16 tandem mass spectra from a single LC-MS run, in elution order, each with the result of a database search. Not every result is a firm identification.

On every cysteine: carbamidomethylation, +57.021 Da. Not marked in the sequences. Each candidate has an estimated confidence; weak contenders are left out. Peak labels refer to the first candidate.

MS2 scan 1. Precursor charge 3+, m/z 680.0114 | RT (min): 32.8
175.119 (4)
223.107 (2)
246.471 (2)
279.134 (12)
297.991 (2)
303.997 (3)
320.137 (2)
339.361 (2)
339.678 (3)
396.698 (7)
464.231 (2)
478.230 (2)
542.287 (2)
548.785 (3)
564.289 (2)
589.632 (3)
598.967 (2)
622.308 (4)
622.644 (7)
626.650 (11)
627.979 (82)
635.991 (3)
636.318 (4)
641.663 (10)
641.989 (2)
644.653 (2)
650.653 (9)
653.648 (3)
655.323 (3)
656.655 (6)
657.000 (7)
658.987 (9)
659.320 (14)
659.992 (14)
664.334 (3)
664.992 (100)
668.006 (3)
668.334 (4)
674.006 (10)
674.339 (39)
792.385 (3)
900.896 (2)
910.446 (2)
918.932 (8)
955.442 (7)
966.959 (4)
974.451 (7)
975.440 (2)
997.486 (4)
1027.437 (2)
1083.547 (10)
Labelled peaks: no ion series assigned
Top candidate: no peptide assigned

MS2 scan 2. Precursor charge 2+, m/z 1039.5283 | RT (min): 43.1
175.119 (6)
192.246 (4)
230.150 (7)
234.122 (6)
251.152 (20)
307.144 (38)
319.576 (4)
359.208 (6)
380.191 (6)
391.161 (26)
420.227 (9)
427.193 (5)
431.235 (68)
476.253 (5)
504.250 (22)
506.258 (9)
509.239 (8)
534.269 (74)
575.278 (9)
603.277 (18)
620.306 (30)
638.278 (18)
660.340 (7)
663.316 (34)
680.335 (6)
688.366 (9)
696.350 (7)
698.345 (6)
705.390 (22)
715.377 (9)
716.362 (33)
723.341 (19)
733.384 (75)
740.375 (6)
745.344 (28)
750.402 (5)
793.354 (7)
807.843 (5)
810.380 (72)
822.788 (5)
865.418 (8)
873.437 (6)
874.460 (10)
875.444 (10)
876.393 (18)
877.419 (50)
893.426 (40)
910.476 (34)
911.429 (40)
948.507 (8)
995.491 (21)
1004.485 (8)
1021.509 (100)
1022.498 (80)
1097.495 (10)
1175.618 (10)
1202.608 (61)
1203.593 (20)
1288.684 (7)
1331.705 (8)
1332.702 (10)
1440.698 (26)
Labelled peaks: no ion series assigned
Top candidate: unidentified

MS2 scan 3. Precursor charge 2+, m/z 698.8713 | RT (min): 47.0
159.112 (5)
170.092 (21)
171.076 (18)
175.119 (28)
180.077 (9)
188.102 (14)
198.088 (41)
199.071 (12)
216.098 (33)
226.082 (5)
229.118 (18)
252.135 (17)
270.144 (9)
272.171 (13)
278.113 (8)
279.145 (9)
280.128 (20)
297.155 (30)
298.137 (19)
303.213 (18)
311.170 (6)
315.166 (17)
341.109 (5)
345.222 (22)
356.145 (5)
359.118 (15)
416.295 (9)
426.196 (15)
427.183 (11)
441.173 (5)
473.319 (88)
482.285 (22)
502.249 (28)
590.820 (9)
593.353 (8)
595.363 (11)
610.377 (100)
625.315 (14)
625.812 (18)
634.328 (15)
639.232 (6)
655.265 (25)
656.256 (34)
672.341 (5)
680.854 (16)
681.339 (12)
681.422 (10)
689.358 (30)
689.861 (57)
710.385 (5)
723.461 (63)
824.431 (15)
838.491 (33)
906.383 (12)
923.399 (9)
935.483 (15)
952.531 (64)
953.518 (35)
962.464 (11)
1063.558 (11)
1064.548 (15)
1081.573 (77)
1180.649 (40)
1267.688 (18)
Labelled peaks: no ion series assigned
Top candidate: not identified

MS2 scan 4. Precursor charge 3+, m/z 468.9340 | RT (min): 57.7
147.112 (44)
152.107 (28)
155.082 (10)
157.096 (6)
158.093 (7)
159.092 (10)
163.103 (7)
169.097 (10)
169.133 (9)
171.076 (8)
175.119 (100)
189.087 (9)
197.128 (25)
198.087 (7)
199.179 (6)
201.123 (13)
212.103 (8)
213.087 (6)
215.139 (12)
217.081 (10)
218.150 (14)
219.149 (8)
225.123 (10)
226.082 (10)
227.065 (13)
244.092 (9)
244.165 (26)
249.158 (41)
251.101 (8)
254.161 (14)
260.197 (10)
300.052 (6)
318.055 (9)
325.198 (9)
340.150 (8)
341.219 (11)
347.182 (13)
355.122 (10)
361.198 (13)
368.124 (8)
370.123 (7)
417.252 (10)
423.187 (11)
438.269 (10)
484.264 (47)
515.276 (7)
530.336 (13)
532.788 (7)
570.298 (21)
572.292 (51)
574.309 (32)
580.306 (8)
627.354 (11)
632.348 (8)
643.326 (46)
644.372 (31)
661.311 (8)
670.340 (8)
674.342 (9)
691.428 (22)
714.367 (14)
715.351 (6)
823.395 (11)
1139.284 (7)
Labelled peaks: no ion series assigned
Top candidate: no confident match

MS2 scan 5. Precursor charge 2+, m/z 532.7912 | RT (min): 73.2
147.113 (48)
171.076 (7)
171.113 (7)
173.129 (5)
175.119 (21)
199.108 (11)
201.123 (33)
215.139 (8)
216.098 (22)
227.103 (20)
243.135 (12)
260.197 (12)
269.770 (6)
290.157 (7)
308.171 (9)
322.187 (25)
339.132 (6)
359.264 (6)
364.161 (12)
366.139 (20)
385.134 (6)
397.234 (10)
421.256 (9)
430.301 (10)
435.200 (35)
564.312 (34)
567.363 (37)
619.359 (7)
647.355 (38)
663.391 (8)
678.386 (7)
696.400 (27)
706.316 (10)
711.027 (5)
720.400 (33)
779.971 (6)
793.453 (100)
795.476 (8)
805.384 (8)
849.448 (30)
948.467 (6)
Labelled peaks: no ion series assigned
Top candidate: not identified

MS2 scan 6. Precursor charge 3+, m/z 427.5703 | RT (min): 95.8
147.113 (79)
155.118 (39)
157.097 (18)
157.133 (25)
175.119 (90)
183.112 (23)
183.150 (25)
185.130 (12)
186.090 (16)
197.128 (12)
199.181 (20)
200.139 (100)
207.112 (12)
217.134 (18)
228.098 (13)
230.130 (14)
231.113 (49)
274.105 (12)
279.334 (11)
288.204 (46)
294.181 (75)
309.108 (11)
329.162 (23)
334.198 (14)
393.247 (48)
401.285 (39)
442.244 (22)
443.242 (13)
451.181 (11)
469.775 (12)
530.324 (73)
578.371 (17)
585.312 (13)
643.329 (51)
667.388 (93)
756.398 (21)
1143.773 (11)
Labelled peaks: no ion series assigned
Top candidate: no confident match

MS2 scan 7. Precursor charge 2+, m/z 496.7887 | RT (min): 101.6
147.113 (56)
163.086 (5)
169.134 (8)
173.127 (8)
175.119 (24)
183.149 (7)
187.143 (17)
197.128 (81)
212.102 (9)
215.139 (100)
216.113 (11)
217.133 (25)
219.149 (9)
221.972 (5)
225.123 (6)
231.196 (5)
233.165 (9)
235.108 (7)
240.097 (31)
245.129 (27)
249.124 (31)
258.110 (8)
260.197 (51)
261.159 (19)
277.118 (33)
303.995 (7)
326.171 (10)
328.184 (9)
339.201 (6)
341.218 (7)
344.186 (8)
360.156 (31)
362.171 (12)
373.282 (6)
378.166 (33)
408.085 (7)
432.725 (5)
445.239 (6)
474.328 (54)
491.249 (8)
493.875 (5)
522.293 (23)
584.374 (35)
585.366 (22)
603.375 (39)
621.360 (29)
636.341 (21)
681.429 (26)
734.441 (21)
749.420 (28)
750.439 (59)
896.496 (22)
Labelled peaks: 147.113 y1, 215.139 a2, 225.123 b2-H2O, 260.197 y2, 360.156 internal FET-H2O, 373.282 y3, 378.166 internal FET, 474.328 y4, 491.249 internal IFET, 585.366 y5-H2O, 603.375 y5, 750.439 y6
Top candidate: EIFETLIK
Estimated confidence: confident
Runners-up: nothing close

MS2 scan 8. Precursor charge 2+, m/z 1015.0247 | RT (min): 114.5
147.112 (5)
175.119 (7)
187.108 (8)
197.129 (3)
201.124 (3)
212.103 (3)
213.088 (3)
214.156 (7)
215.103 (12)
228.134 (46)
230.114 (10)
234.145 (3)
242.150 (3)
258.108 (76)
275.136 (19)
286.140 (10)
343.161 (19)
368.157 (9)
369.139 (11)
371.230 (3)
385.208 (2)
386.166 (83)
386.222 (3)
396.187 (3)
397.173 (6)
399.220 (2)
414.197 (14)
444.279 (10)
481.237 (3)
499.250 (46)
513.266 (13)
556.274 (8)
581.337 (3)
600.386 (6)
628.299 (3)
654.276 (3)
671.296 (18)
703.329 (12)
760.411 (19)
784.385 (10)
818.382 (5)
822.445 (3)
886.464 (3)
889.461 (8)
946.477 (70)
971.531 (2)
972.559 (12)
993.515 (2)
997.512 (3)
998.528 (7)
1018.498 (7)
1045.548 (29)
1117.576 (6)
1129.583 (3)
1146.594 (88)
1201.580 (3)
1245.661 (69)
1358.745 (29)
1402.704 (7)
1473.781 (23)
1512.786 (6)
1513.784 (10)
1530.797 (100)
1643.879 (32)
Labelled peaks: no ion series assigned
Top candidate: unknown

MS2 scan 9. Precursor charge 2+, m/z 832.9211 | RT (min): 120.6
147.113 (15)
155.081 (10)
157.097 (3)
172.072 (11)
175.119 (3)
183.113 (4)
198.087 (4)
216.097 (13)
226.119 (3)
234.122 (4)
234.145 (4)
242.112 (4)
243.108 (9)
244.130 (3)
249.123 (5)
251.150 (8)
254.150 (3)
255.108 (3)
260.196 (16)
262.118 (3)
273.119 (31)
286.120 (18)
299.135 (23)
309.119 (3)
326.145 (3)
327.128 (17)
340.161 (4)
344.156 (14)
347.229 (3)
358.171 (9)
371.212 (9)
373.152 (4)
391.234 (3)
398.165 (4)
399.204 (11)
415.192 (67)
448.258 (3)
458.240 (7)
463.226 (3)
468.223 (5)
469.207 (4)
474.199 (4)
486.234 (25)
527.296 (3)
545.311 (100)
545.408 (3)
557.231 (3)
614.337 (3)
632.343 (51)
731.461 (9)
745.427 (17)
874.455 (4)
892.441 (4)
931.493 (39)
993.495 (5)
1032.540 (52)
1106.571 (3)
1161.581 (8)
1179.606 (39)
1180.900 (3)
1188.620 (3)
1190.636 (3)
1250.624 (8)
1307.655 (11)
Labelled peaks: no ion series assigned
Top candidate: no confident match

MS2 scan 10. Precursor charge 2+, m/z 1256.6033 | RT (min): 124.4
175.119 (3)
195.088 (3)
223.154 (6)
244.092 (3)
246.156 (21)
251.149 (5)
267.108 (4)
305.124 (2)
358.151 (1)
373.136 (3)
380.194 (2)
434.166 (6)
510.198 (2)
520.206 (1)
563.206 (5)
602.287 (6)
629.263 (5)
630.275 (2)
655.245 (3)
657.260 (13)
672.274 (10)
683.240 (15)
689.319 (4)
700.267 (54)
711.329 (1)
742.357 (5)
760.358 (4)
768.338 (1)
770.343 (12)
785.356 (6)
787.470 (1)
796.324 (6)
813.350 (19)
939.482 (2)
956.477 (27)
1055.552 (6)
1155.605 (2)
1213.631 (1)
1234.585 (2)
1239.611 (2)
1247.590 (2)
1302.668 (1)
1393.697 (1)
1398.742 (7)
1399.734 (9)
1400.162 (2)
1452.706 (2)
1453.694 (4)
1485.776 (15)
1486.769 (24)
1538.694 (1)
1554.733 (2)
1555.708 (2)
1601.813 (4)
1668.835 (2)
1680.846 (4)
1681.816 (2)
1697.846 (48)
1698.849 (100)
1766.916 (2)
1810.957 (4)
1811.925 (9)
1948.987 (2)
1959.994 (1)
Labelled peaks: no ion series assigned
Top candidate: unassigned

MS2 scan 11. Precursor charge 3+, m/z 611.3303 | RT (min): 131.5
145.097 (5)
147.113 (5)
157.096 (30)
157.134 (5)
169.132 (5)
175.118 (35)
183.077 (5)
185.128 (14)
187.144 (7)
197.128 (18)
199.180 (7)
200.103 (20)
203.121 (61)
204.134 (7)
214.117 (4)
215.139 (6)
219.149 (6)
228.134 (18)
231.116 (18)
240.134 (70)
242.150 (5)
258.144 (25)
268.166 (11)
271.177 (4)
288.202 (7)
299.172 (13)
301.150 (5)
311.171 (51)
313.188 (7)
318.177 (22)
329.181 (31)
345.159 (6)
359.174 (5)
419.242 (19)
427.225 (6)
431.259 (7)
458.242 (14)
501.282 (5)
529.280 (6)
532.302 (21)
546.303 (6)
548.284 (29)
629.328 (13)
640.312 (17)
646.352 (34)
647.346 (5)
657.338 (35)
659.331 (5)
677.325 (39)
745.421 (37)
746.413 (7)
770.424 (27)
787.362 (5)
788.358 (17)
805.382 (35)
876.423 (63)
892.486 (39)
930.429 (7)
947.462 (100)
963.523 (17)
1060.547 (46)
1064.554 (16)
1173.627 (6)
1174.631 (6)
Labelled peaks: no ion series assigned
Top candidate: no confident match

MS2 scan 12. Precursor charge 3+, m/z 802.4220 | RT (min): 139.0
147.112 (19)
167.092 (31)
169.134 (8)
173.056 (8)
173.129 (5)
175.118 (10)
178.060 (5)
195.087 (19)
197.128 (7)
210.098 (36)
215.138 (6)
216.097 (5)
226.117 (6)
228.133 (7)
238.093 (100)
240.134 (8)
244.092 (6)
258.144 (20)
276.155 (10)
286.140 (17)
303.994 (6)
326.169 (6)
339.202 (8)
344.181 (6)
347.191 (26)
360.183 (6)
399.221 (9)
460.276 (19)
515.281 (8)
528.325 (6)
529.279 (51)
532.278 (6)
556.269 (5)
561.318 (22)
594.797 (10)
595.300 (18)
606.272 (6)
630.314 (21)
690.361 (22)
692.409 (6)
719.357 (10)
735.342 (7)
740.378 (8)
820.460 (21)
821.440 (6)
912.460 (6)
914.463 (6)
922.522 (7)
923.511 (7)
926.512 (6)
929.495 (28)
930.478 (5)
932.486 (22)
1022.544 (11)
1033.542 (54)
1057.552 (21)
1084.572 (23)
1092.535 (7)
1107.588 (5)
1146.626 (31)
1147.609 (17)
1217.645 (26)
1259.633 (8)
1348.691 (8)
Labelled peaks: no ion series assigned
Top candidate: no peptide assigned

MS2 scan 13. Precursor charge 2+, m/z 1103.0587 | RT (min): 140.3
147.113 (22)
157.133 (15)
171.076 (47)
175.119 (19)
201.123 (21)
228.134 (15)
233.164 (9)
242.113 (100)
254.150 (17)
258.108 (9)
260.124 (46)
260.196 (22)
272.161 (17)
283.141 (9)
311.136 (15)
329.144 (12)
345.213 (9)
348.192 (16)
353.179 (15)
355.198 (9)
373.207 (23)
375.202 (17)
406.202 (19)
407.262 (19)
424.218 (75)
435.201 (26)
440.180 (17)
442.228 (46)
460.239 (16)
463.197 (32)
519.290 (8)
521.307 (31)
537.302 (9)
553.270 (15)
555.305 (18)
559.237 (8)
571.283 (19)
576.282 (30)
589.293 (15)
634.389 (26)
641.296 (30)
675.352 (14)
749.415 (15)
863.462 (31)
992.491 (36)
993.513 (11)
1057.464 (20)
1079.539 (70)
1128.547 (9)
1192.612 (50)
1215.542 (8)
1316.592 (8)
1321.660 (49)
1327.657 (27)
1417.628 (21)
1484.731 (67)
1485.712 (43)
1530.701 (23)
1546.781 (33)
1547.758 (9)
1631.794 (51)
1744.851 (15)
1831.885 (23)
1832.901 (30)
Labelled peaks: no ion series assigned
Top candidate: not identified

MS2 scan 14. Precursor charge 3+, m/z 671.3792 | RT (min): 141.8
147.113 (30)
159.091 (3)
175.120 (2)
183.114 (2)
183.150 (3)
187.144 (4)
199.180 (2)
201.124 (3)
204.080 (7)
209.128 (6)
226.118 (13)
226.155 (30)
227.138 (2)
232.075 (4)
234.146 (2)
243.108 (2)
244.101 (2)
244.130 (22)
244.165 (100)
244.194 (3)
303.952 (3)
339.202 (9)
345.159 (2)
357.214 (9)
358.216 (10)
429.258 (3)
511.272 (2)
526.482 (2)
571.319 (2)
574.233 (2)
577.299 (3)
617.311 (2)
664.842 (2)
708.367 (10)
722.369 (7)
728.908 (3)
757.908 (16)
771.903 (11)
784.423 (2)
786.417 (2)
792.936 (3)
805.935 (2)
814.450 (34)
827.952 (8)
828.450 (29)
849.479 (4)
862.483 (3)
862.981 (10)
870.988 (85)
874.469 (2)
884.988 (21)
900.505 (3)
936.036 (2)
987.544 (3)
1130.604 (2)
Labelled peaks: 147.113 y1, 226.155 b4-H2O++, 234.146 y2, 339.202 b3-NH3, 722.369 y12++, 771.903 y13++, 784.423 b13++, 814.450 y7, 828.450 y14++
Top candidate: QKVLVNERVMPICLPSK picked at isotope +1
Estimated confidence: fairly confident
Runners-up: nothing close

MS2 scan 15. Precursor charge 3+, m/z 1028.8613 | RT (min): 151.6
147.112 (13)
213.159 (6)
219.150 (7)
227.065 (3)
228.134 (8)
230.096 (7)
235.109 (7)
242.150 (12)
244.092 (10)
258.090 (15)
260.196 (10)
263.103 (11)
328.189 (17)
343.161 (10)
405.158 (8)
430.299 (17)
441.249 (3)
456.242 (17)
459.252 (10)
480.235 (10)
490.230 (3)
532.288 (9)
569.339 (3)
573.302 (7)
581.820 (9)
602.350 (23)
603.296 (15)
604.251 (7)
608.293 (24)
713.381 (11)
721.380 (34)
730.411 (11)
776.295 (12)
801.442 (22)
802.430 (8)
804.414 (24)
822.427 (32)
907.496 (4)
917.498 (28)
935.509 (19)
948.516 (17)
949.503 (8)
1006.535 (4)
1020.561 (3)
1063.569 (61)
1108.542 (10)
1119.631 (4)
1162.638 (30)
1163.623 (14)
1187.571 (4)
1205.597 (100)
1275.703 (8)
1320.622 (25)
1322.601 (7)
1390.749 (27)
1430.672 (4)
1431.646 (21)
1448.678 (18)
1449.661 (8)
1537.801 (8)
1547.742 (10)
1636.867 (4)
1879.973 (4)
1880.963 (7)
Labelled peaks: no ion series assigned
Top candidate: unassigned

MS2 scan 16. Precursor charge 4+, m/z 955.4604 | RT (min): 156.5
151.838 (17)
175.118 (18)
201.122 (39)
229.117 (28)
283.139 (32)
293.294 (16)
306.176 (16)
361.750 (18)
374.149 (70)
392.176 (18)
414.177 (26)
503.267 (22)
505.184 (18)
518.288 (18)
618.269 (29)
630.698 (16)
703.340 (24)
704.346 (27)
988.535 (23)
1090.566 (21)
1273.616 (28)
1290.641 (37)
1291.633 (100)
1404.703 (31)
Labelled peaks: no ion series assigned
Top candidate: unknown

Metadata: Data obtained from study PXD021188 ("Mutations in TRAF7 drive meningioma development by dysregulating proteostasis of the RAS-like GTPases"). The sample material stems from Homo sapiens. The sample: material: primary meningeal cells; extract: tryptic digest, total proteome. Digestion: trypsin. Mass spectrometer used: Q Exactive HF.